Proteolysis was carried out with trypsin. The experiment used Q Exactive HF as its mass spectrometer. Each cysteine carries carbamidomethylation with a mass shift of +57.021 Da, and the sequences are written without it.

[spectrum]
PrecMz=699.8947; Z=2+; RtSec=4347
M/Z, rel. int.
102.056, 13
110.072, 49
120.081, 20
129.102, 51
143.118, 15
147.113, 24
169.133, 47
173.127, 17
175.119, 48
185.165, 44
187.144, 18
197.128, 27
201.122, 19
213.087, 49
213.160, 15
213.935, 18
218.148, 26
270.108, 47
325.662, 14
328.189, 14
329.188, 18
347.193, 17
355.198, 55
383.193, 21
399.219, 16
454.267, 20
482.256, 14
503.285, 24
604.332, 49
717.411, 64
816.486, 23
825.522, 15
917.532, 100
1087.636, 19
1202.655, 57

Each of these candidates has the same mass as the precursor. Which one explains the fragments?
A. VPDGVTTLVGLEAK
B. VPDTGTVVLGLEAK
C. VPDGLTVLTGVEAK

C, sequence VPDGLTVLTGVEAK. A count of matched b and y ions gives 6 for A, 6 for B and 12 for C.

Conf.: 99%
Fragment ions: 147.113 is y1, 218.148 is y2, 347.193 is y3, 503.285 is y5, 604.332 is y6, 717.411 is y7, 816.486 is y8, 917.532 is y9, 1087.636 is y11, 1202.655 is y12, 197.128 is b2, 482.256 is b5, 129.102 is y1-H2O, 201.122 is y2-NH3, 329.188 is y3-H2O, 169.133 is a2, 454.267 is a5, 185.165 is int VL-CO, 213.087 is int PD, 213.160 is int VL, 270.108 is int PDG, 383.193 is int PDGL, 102.056 is imm E